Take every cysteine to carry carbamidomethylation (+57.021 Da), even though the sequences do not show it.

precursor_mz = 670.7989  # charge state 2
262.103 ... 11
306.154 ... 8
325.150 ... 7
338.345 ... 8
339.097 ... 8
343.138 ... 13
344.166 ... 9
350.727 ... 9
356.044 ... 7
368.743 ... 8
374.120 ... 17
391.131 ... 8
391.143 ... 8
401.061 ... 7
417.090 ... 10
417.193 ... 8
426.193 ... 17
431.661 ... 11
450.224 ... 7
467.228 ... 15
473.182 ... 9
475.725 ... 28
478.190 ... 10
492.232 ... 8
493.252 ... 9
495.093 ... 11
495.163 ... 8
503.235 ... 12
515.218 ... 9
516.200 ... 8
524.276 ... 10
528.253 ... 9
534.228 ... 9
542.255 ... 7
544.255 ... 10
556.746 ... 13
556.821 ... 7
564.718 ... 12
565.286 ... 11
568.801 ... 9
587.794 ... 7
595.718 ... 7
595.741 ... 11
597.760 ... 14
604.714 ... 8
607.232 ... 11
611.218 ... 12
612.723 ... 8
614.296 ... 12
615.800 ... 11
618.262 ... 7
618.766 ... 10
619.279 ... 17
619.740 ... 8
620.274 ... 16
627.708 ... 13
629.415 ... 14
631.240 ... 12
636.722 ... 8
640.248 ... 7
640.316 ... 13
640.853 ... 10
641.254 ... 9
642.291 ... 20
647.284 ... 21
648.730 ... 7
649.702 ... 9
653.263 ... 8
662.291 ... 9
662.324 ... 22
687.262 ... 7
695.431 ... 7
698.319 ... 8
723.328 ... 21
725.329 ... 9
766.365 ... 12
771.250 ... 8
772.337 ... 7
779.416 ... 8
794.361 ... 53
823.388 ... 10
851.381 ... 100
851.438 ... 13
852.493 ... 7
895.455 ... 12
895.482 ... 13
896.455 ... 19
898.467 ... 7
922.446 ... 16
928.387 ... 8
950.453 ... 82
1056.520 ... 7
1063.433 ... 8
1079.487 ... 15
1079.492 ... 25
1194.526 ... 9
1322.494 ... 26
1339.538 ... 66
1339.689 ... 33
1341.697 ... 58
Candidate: RGMASGYAGVENE
Posterior probability: 99%
Not ruled out: none close
Elemental formula: C54H85N17O21S
Theoretical neutral mass: 1339.5827 Da
Error: +0.4 ppm
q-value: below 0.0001
Protein: NAD(P) transhydrogenase subunit beta (CCNA_03412, A0A0H3CEU9)
Location: 435-447
Termini: one end was not made by the enzyme
Stretches of unproven order: R1-S5, G6-Y7, N12-E13
Annotation:
262.103 → y_2
374.120 → y_3-NH3
391.143 → y_3
417.193 → b_9-H2O++
426.193 → b_9++
473.182 → y_4-NH3
475.725 → b_10++
503.235 → b_5
542.255 → b_6-H2O
618.262 → y_6
662.291 → precursor-NH3++
723.328 → b_7
766.365 → a_8
794.361 → b_8
823.388 → a_9
851.381 → b_9
950.453 → b_10
1079.492 → b_11

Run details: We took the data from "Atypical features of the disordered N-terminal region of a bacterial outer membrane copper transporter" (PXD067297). organism=Caulobacter vibrioides NA1000. Sample details: strain: NA1000; medium: PYE. Proteins were proteolysed with trypsin. Mass spectrometer used: timsTOF Pro.